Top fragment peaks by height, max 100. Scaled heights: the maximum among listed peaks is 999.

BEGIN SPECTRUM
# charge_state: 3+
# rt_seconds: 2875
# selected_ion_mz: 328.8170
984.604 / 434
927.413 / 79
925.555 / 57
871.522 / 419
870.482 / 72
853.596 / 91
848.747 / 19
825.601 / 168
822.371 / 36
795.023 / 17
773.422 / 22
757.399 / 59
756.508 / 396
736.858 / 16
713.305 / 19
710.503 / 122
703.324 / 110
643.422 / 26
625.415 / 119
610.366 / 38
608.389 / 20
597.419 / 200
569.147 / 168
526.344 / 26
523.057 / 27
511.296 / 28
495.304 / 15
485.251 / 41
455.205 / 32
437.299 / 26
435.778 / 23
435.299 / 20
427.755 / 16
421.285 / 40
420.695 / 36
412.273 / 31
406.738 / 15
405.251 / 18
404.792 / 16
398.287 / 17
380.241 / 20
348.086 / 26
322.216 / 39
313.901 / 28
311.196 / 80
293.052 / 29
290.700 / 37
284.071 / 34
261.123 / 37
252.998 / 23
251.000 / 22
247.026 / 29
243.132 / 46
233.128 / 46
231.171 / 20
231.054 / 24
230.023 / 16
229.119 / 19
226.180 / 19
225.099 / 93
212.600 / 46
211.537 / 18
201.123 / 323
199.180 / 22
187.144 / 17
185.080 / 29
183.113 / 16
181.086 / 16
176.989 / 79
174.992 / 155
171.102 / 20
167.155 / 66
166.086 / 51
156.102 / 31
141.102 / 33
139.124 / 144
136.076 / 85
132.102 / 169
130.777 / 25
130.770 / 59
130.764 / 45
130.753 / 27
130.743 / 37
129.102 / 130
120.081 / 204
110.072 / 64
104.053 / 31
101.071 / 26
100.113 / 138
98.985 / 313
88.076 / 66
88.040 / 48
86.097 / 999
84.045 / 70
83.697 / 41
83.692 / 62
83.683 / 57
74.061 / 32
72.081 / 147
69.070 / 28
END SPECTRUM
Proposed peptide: GSHSMRYF
P(correct): 90%
Theoretical neutral mass: 983.4283 Da
Matched intensity: 11%
Bonds covered: 6 of 7
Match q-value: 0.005
Precursor neutral mass: 983.429 Da
Residues whose order the peaks leave open: R6-Y7
Fragment matches: 120.081: immonium F, 703.324: y5, 136.076: immonium Y, 927.413: y7, 110.072: immonium H, 166.086: y1, 243.132: y3(2+), 485.251: y3, 822.371: y6-H2O, 420.695: y6(2+), 455.205: y7-H2O(2+), 104.053: immonium M, 185.080: b4(2+)

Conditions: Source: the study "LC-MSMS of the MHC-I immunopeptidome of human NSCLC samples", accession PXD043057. This one is from Homo sapiens. Recorded for this sample: material: lung tumor tissue; clinical group: non-small cell lung carcinoma; extract: MHC class I immunoprecipitation (W6/32), eluted peptides. Which protease was used? None; the peptides were measured undigested. The instrument used was orbitrap.